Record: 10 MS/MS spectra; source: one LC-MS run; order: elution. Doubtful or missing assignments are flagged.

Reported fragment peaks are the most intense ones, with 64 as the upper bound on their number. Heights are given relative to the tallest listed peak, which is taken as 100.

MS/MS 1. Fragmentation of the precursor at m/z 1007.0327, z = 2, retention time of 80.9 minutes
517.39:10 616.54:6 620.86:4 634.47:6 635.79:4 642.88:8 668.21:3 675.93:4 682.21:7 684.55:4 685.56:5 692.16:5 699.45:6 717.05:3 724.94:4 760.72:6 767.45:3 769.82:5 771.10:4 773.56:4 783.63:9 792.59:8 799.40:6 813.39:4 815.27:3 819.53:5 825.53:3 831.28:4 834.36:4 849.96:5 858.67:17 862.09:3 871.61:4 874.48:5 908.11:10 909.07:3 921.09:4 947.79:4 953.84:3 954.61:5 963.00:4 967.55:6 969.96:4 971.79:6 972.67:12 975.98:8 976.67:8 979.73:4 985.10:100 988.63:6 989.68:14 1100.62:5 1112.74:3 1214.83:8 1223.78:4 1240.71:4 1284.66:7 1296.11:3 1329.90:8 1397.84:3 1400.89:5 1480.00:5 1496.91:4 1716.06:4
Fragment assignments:
517.39 y5
616.54 y6
858.67 y8
972.67 y9
1214.83 y11
1329.90 y12
1400.89 y13
1716.06 y16
908.11 y17^2
684.55 b7
799.40 b8
1284.66 b12
642.88 b12^2
1397.84 b13
792.59 b15^2
954.61 y9-H2O
783.63 b15-H2O^2
Peptide call: [+26.0157]-TAVSNNADNKNELVSLAVK
Reliability: favoured

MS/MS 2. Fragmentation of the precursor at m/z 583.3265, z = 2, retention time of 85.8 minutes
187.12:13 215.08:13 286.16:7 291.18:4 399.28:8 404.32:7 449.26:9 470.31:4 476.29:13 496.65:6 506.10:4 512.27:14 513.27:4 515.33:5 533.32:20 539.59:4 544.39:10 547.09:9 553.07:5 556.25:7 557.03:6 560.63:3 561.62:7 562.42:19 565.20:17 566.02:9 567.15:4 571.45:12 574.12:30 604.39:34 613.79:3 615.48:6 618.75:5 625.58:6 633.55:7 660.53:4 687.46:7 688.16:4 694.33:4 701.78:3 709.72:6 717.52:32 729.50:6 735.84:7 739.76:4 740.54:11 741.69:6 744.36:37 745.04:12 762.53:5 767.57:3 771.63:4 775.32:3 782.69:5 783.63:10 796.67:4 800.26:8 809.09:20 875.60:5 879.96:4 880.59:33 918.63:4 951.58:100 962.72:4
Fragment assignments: no ion series assigned
Peptide call: no peptide assigned

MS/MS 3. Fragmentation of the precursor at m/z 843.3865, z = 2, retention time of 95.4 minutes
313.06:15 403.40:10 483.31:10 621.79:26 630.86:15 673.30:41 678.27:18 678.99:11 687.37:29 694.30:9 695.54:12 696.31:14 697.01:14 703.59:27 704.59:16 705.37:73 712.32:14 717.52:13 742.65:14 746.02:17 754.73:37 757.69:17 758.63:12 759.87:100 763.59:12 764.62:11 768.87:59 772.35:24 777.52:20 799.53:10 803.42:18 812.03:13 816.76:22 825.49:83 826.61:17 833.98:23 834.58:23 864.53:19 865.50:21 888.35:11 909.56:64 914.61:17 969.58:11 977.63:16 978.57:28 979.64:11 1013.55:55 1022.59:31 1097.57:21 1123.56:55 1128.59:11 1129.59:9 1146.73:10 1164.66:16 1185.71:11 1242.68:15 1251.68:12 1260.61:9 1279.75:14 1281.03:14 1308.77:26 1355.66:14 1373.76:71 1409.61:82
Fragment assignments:
313.06 y2
673.30 y6
772.35 y7
909.56 y8
1022.59 y9
1123.56 y10
1251.68 y11
1308.77 y12
1409.61 y13
705.37 y13^2
777.52 b7
914.61 b8
1013.55 b9
1128.59 b10
1185.71 b11
1242.68 b12
1373.76 b13
768.87 b14^2
483.31 y4-H2O
1355.66 b13-H2O
834.58 precursor-H2O^2
1129.59 b10 M+1
Peptide call: YITGQTIHVN[+0.9840]GGMYM
Reliability: secure

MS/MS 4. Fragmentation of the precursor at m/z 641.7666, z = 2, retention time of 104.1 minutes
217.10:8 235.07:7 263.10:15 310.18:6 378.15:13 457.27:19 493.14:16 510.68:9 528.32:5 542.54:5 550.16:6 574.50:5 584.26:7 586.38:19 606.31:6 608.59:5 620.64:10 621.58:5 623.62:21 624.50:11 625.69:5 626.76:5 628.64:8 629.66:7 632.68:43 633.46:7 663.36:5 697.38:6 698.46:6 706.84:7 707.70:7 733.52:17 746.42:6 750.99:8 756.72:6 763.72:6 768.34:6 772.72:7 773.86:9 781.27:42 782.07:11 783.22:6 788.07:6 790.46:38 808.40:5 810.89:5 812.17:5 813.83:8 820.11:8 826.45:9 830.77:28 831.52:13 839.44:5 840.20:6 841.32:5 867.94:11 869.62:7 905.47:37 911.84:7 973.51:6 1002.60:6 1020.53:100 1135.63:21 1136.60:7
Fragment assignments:
310.18 y2
457.27 y3
586.38 y4
733.52 y5
790.46 y6
905.47 y7
1020.53 y8
510.68 y8^2
1135.63 y9
263.10 b2
378.15 b3
493.14 b4
550.16 b5
697.38 b6
826.45 b7
973.51 b8
1002.60 y8-H2O
808.40 b7-H2O
235.07 a2
632.68 precursor-H2O^2
Peptide call: FDDN[+0.9840]GFEFYK
Reliability: secure

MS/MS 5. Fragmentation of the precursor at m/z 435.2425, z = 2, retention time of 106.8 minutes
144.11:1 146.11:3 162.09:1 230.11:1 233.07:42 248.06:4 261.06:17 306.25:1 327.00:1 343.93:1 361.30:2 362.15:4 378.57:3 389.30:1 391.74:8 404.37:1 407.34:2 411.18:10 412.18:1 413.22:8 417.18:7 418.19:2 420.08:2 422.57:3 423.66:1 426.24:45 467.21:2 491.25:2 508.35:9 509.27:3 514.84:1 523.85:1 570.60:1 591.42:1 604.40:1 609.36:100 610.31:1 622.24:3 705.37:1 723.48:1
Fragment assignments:
248.06 y2
361.30 y3
508.35 y4
609.36 y5
378.57 y6^2
261.06 b2
362.15 b3
622.24 b5
233.07 a2
426.24 precursor-H2O^2
610.31 y5 M+1
Peptide call: [+26.0157]-SFTFITK
Reliability: favoured

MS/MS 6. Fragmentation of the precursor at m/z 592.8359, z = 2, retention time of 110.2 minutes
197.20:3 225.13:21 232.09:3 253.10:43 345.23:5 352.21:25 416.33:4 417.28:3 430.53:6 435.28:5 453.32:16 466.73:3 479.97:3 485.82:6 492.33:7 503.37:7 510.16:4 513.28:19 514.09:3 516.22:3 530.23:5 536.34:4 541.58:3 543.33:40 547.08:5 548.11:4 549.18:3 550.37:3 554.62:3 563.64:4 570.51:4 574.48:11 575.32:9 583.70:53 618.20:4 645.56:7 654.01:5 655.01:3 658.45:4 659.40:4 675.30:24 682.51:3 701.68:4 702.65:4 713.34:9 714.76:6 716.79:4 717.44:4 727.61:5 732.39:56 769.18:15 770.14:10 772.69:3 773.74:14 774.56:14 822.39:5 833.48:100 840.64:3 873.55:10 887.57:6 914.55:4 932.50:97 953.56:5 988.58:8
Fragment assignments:
232.09 y2
345.23 y3
416.33 y4
503.37 y5
618.20 y6
675.30 y7
732.39 y8
833.48 y9
932.50 y10
253.10 b2
352.21 b3
453.32 b4
682.51 b7
769.18 b8
840.64 b9
953.56 b10
914.55 y10-H2O
435.28 b4-H2O
492.33 b5-H2O
822.39 b9-H2O
225.13 a2
583.70 precursor-H2O^2
Peptide call: [+26.0157]-ILVTGGDSAIGR
Reliability: uncertain

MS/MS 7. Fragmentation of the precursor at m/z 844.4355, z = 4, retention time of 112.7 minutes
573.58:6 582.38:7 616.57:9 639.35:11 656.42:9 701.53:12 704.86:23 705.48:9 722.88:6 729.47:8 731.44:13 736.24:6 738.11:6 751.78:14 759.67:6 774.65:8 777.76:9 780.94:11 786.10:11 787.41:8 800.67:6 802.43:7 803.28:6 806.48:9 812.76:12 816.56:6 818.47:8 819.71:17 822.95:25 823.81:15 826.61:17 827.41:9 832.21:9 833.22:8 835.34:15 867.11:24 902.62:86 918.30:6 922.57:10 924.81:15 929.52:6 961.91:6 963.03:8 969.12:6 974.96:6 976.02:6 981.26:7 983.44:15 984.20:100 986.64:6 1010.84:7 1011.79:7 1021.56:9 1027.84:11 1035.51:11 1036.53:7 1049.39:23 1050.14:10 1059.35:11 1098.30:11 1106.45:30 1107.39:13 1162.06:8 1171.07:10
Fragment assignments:
802.43 y14^2
867.11 y15^2
902.62 y16^2
984.20 y17^2
1049.39 y18^2
1106.45 y19^2
1171.07 y20^2
780.94 y20^3
922.57 b8
1035.51 b9
582.38 b10^2
639.35 b11^2
704.86 b12^2
1036.53 b9 M+1
Peptide call: K[+8.0142]LNEINSDIQNMYAENQGLLETDK[+8.0142]TIIDK[+8.0142]
Reliability: favoured
Other contenders: K[+8.0142]INEINSDIQNMYAENQGLLETDK[+8.0142]TIIDK[+8.0142] (outside chance)

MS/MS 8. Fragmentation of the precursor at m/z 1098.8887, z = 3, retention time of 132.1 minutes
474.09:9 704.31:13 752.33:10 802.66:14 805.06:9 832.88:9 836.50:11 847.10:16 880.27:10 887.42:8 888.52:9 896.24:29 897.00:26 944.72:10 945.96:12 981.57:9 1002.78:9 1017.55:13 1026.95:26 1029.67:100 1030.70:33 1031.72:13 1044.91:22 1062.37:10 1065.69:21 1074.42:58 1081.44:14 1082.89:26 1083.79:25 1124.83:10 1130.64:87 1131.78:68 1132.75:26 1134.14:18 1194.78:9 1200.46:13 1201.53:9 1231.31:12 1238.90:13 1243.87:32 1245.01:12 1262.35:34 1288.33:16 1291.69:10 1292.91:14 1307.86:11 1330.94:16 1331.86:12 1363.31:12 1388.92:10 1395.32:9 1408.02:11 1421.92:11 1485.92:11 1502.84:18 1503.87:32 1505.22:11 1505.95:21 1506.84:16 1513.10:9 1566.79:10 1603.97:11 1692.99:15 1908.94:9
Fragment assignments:
1029.67 y10
1130.64 y11
1243.87 y12
1330.94 y13
1502.84 y15
752.33 y15^2
1603.97 y16
802.66 y16^2
1002.78 y19^2
836.50 b8
1291.69 b12
1026.95 b19^2
1503.87 b28^2
1485.92 y15-NH3
1388.92 b13-H2O
1074.42 b20-H2O^2
1124.83 b21-H2O^2
704.31 b13^2 or b7-NH3
1505.95 b14 or y28^2
1030.70 y10 M+1
1131.78 y11 M+1
1245.01 y12 M+1
1331.86 y13 M+1
Peptide call: VGQSSDFDKLTLDVWTN[+0.9840]GSITPQESVSLAAK
Reliability: favoured
Other contenders: VGQSSDFDKLTLDVWTNGSITPQESVSLAAK at M+1 (outside chance)

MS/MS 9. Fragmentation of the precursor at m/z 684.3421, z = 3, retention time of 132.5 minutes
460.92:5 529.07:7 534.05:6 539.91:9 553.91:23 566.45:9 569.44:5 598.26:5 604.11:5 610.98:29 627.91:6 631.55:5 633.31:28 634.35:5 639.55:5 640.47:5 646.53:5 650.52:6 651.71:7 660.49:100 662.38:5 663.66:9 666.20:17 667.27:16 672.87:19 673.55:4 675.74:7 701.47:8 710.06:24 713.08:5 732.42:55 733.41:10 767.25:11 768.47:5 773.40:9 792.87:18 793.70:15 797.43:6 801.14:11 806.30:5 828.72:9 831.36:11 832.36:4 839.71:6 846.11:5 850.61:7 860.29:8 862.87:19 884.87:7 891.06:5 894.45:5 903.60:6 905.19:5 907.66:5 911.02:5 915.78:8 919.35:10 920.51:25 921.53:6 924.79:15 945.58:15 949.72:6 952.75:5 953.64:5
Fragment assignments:
633.31 y4
732.42 y5
831.36 y6
945.58 y7
566.45 y8^2
773.40 b7
920.51 b8
553.91 b9^2
610.98 b10^2
660.49 b11^2
710.06 b12^2
767.25 b13^2
860.29 b14^2
634.35 y4 M+1
733.41 y5 M+1
832.36 y6 M+1
921.53 b8 M+1
Peptide call: RPDYIGAFWNVVNWE[+57.0215]K
Reliability: uncertain
Other contenders: RPDYIGAFWNVVNWEK[+57.0215] (outside chance)

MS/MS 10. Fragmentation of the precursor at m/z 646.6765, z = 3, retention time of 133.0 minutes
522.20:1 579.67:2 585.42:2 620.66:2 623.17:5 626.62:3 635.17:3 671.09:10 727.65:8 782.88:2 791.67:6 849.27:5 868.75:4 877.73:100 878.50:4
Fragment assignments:
620.66 y10^2
671.09 y11^2
791.67 y13^2
849.27 y14^2
623.17 y16^3
877.73 y15^2 or b16^2
Peptide call: AIGDQLTC[+57.0215]IFVDHGLLR[+10.0083]
Reliability: probable

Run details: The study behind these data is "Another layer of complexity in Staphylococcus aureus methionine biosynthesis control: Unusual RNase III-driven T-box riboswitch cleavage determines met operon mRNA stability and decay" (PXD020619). Taxonomy: Staphylococcus aureus subsp. aureus str. Newman. For digestion, trypsin was used. For these spectra the fragmentation method was CID. Expect fragment mass errors of up to 0.5 m/z.